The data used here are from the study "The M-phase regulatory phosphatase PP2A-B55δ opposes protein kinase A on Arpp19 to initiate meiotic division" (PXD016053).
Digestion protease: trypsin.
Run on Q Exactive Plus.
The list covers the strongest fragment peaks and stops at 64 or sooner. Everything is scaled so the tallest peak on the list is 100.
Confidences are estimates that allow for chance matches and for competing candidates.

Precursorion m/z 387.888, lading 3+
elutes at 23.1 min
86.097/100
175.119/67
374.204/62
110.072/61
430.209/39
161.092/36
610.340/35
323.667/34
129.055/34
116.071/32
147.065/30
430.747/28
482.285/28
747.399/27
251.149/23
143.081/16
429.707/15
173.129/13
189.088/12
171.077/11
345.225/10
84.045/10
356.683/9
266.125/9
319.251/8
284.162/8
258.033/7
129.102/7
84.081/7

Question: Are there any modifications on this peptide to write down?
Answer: Nope.

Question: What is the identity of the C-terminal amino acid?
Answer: R = arginine.

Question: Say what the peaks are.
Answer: {"y_1": 175.12, "y_3": 345.23, "y_4": 482.29, "y_5": 610.34, "y_6": 747.40, "y_6++": 374.20, "y_7++": 430.75, "b_2": 189.09, "b_2-H2O": 171.08, "b_3-H2O": 284.16, "a_2": 161.09, "internal-LH": 251.15, "internal-HQ": 266.13, "immonium Q-NH3": 84.05, "immonium L/I": 86.10, "immonium H": 110.07}

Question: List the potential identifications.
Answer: TSILHQHIGR
Confidence: 0.99

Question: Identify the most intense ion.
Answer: The peak at m/z 86.097 is the ion immonium L/I, which here means the immonium ion of leucine or isoleucine.